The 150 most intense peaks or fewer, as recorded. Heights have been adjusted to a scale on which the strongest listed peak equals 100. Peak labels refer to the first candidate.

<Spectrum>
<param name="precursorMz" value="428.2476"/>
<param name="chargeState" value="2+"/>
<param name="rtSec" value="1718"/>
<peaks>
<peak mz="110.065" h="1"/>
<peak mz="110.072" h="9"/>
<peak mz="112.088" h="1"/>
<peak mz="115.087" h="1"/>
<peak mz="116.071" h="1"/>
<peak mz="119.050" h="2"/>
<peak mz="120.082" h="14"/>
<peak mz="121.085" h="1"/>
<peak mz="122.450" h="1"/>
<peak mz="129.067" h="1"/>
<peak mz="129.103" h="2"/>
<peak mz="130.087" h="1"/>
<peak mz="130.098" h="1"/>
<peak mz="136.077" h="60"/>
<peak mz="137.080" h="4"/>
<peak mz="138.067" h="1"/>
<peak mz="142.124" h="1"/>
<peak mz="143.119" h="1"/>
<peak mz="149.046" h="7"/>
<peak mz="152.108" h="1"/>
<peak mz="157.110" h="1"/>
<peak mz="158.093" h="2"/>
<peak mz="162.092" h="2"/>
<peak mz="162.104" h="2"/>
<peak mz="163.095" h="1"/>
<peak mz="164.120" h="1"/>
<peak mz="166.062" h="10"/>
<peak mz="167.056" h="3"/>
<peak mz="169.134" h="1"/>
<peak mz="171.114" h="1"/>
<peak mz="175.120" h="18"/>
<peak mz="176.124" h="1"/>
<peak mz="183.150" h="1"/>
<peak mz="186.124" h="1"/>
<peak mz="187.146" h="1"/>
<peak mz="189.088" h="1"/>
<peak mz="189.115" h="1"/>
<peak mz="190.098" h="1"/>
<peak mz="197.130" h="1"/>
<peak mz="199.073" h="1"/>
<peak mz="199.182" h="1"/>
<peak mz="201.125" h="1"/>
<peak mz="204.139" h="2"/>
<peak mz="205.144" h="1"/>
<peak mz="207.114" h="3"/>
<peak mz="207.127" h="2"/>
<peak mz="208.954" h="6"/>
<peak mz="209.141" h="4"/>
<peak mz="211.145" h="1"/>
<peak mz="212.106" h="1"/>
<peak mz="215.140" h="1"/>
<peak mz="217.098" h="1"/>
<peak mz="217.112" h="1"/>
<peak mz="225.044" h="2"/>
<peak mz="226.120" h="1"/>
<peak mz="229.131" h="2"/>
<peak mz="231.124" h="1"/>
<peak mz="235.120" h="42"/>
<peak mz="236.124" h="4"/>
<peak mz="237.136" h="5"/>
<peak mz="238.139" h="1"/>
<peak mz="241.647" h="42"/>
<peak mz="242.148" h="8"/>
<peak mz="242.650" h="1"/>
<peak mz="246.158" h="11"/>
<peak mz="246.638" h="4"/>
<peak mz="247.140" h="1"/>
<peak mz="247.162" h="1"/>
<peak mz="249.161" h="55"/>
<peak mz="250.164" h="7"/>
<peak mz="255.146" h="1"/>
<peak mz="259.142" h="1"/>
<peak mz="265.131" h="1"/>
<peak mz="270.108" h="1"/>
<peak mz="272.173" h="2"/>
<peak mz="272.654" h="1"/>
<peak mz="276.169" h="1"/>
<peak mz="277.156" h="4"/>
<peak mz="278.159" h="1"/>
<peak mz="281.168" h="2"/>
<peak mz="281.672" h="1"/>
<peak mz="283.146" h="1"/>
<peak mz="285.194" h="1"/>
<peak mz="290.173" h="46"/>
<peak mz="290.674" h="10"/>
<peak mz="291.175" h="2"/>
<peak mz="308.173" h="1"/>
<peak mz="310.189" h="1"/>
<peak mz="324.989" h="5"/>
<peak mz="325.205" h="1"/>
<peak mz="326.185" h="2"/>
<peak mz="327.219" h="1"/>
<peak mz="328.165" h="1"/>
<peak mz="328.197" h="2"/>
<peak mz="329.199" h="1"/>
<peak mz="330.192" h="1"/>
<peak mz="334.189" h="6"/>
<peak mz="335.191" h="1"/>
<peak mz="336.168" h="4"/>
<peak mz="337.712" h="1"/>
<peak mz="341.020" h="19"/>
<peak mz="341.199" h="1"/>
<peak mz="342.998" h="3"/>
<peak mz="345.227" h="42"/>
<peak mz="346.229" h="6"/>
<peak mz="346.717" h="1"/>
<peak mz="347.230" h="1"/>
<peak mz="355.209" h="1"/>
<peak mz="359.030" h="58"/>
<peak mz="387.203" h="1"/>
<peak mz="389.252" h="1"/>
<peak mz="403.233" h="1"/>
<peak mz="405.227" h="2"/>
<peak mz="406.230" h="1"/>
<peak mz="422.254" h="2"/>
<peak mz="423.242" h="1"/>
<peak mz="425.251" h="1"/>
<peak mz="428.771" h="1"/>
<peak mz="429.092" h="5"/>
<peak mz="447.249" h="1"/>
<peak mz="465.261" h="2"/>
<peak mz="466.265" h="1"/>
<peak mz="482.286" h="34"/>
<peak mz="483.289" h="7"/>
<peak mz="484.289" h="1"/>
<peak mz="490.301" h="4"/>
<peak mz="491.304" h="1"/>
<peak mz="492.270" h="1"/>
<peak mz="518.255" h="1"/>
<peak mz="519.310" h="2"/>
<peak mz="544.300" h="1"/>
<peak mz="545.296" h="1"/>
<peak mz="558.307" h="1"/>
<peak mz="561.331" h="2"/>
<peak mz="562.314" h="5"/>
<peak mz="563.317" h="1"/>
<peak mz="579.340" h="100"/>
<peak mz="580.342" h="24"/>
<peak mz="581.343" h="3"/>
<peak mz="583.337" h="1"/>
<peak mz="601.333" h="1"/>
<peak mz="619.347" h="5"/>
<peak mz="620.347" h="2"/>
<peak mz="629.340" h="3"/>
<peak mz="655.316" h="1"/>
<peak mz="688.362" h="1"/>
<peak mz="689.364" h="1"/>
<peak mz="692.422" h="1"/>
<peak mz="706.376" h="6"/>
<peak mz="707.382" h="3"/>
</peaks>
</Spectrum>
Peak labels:
| m/z | ion |
|---|---|
| 110.072 | immonium H |
| 112.088 | immonium R-NH3 |
| 136.077 | immonium Y |
| 137.080 | immonium Y isotope |
| 143.119 | internal VA-CO |
| 157.110 | y1-H2O |
| 158.093 | y1-NH3 |
| 171.114 | internal VA |
| 175.120 | y1 |
| 176.124 | y1 isotope |
| 183.150 | internal LP-CO |
| 207.127 | internal PH-CO |
| 209.141 | internal HV-CO |
| 211.145 | internal LP |
| 229.131 | y2-NH3 |
| 235.120 | internal PH |
| 236.124 | internal PH isotope |
| 237.136 | internal HV |
| 238.139 | internal HV isotope |
| 241.647 | y4(2+) |
| 242.148 | y4(2+) isotope |
| 242.650 | y4(2+) 2nd isotope |
| 246.158 | y2 |
| 247.162 | y2 isotope |
| 249.161 | a2 |
| 250.164 | a2 isotope |
| 259.142 | b2-H2O |
| 277.156 | b2 |
| 278.159 | b2 isotope |
| 290.173 | y5(2+) |
| 290.674 | y5(2+) isotope |
| 291.175 | y5(2+) 2nd isotope |
| 308.173 | internal HVA |
| 327.219 | y3-H2O |
| 328.197 | y3-NH3 |
| 329.199 | y3-NH3 isotope |
| 334.189 | internal PHV |
| 335.191 | internal PHV isotope |
| 345.227 | y3 |
| 346.229 | y3 isotope |
| 346.717 | y6(2+) |
| 347.230 | y3 2nd isotope |
| 405.227 | internal PHVA |
| 406.230 | internal PHVA isotope |
| 465.261 | y4-NH3 |
| 466.265 | y4-NH3 isotope |
| 482.286 | y4 |
| 483.289 | y4 isotope |
| 484.289 | y4 2nd isotope |
| 562.314 | y5-NH3 |
| 563.317 | y5-NH3 isotope |
| 579.340 | y5 |
| 580.342 | y5 isotope |
| 581.343 | y5 2nd isotope |
| 692.422 | y6 |
Suggested sequence: YLPHVAR [99%]
Mods: none; Share of listed intensity explained: 73%; Bonds covered: 6 of 6; Protein: Surfeit locus protein 4 (SURF4, O15260); Position in protein: 24-30; Organism: Homo sapiens; Precursor neutral mass: 854.481 Da

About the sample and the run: This sample is of Homo sapiens origin. Fragmentation technique: HCD.